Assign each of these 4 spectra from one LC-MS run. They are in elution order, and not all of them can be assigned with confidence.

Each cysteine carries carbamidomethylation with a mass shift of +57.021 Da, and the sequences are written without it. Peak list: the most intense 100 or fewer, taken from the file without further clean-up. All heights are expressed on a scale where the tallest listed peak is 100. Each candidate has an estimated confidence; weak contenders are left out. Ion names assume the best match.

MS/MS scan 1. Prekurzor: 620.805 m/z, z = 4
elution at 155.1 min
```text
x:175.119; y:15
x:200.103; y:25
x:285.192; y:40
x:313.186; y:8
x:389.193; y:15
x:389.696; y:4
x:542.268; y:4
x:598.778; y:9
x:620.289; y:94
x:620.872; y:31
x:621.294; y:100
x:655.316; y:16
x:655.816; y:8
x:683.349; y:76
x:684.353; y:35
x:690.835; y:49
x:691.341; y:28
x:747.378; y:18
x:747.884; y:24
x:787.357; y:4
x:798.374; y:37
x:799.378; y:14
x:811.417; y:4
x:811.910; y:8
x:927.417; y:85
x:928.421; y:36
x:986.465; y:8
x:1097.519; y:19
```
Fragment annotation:
175.119  y(1)
598.778  y(9)++
655.316  y(10)++
690.835  y(11)++
747.378  y(12)++
811.417  y(13)++
787.357  b(7)
986.465  b(9)
313.186  internal AQL
655.816  y(10)++ 13C
691.341  y(11)++ 13C
747.884  y(12)++ 13C
Ranking:
1. AREEAETAQLAIEQMTFRNDR as its M+1 isotope | 90%
Mods: none; Molecular formula: C102H167N33O37S; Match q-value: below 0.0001

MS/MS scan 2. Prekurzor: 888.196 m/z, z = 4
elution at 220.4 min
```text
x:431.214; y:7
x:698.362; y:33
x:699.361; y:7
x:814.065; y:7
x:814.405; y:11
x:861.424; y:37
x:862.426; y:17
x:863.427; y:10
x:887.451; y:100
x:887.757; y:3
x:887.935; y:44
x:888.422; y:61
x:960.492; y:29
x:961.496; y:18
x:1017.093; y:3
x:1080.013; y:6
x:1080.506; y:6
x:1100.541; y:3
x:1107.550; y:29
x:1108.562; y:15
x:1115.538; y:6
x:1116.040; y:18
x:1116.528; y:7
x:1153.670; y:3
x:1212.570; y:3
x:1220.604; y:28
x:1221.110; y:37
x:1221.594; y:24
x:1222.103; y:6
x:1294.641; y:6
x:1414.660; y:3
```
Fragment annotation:
1414.660  y(12)
1080.013  y(19)++
1115.538  y(20)++
1220.604  y(22)++
814.065  y(22)+++
698.362  b(6)
861.424  b(7)
431.214  b(7)++
960.492  b(8)
1107.550  b(9)
1116.040  b(20)-NH3++
699.361  b(6) 13C
814.405  y(22)+++ 13C
862.426  b(7) 13C
863.427  b(7) 13C2
961.496  b(8) 13C
1080.506  y(19)++ 13C
1108.562  b(9) 13C
1221.110  y(22)++ 13C
Ranking:
1. HYLGLNYVFPIASDQSLTLDFNGYKSDINNK as its M+3 isotope | 60%

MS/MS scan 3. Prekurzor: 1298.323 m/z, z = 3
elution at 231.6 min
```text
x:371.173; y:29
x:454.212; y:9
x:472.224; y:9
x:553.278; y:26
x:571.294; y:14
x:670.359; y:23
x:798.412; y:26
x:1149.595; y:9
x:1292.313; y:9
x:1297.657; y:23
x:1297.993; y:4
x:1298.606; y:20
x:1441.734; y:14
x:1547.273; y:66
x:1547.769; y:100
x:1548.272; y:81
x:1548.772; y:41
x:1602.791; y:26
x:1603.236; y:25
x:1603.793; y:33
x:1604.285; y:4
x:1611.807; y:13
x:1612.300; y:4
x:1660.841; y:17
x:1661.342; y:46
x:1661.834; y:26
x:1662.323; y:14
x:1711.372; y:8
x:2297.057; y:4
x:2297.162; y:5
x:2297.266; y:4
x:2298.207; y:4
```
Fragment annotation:
2298.207  y(19)
1149.595  y(19)++
1441.734  y(25)++
1611.807  y(28)++
1661.342  y(29)++
371.173  b(3)
472.224  b(4)
571.294  b(5)
670.359  b(6)
798.412  b(7)
1602.791  y(28)-H2O++
454.212  b(4)-H2O
553.278  b(5)-H2O
1292.313  p-NH3+++
1297.993  p+++
1612.300  y(28)++ 13C
1661.834  y(29)++ 13C
1662.323  y(29)++ 13C2
Ranking:
1. CPLTVVQPDADEVVAPQ(deam)LVYEWSDSLSRPHELLK as its M+1 isotope | 40%
2. CPLTVVQPDADEVVAPQLVYEWSDSLSRPHELLK as its M+2 isotope | 10%
3. CPITVVQPDADEVVAPQLVYEWSDSLSRPHELLK as its M+2 isotope | 10%

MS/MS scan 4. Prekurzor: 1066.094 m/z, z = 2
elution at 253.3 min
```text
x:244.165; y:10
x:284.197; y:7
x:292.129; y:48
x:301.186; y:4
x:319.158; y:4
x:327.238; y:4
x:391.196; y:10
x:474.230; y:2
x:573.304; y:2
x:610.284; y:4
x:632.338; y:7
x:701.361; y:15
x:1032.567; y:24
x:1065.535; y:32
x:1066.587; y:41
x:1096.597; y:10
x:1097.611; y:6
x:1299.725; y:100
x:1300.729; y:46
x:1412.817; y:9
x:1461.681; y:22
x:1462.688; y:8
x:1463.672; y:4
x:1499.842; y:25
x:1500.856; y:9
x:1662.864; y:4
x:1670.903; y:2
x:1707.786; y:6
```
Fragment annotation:
319.158  y(3)
610.284  y(6)
1032.567  y(10)
1299.725  y(13)
1412.817  y(14)
1499.842  y(15)
292.129  b(2)
391.196  b(3)
632.338  b(6)
701.361  b(7)-H2O
284.197  internal VLA
1300.729  y(13) 13C
1500.856  y(15) 13C
Ranking:
1. YQVAGLSLPGLPIVLAGYN(deam)GK | 85%
Mods: deamidation on N19; Molecular formula: C100H159N23O28; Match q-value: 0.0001

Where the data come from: Sample organism: Pseudomonas putida KT2440. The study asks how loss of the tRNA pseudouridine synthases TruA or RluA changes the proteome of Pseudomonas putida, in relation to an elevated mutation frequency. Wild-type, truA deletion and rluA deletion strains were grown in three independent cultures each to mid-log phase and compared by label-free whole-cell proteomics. Recorded for this sample: strain: PaW85 (KT2440 isogenic); material: whole cells; genotype: truA deletion; medium: M9 glucose + casamino acids; time: mid-log phase. Proteins were cut into peptides with trypsin. The experiment used LTQ Orbitrap XL as its mass spectrometer.